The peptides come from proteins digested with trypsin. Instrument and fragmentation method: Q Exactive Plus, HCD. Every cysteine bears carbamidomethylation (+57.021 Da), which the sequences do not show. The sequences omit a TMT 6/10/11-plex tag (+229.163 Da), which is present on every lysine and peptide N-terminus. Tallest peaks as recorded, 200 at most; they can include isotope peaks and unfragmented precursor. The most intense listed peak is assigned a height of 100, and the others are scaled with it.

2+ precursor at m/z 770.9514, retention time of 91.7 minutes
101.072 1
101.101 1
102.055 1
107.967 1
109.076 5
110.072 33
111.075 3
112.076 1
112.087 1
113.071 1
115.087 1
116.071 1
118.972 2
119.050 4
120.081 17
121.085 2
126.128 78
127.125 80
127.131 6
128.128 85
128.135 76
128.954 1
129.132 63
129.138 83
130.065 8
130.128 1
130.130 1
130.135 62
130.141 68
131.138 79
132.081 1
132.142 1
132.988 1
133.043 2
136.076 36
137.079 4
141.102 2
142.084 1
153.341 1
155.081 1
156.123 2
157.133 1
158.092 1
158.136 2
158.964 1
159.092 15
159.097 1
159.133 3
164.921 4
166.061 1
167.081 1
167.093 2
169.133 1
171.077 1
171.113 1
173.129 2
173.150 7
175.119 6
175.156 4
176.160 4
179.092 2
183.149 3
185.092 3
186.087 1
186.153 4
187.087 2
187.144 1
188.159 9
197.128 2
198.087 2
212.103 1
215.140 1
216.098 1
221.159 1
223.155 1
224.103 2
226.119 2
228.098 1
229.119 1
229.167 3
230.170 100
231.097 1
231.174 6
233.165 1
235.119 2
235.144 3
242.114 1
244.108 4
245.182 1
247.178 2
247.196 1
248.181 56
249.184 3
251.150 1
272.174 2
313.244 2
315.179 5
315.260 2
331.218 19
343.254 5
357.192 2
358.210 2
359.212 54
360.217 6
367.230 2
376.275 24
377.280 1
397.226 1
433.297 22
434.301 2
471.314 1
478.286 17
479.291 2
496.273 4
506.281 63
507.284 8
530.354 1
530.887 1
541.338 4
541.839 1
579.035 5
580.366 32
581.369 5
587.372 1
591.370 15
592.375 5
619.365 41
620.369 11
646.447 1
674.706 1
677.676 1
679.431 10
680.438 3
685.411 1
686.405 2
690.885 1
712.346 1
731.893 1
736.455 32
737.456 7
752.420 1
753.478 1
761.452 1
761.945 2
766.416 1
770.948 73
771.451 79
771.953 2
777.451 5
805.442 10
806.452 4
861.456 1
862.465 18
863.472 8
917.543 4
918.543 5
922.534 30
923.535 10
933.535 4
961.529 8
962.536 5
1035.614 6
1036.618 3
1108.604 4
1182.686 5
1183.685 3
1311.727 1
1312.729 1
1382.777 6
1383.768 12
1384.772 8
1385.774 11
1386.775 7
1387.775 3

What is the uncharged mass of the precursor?
1539.888 Da, the result of (m/z minus 1.00728) times 2.

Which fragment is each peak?
y1 = 376.275; y2 = 433.297; y3 = 580.366; y4 = 679.431; y5 = 736.455; y6 = 922.534; y7 = 1035.614; y8 = 1182.686; b1 = 359.212; b2 = 506.281; b3 = 619.365; b4 = 805.442; b5 = 862.465; b6 = 961.529; b7 = 1108.604; a1 = 331.218; a2 = 478.286; a3 = 591.370; a4 = 777.451; a6 = 933.535; parent-H2O++ = 761.945; parent++ = 770.948; int WG = 244.108; int IWG = 357.192; imm(E) = 102.055; imm(F) = 120.081; imm(W) = 159.092; whole tag = 230.170; reporter = 126.128; reporter = 127.125; reporter = 127.131; reporter = 128.128; reporter = 128.135; reporter = 129.132; reporter = 129.138; reporter = 130.128; reporter = 130.130; reporter = 130.135; reporter = 130.141; reporter = 131.138; imm(F) 13C = 121.085; reporter 13C = 132.142; whole tag 13C = 231.174; b1 13C = 360.217; y1 13C = 377.280; y2 13C = 434.301; a2 13C = 479.291; b2 13C = 507.284; y3 13C = 581.369; a3 13C = 592.375; b3 13C = 620.369; y4 13C = 680.438; y5 13C = 737.456; parent++ 13C = 771.451; parent++ 13C2 = 771.953; b4 13C = 806.452; b5 13C = 863.472; y6 13C = 923.535; b6 13C = 962.536; y7 13C = 1036.618; y8 13C = 1183.685

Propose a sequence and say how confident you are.
  EFIWGVFGK (prob. 90%)

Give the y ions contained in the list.
y1, y2, y3, y4, y5, y6, y7 and y8.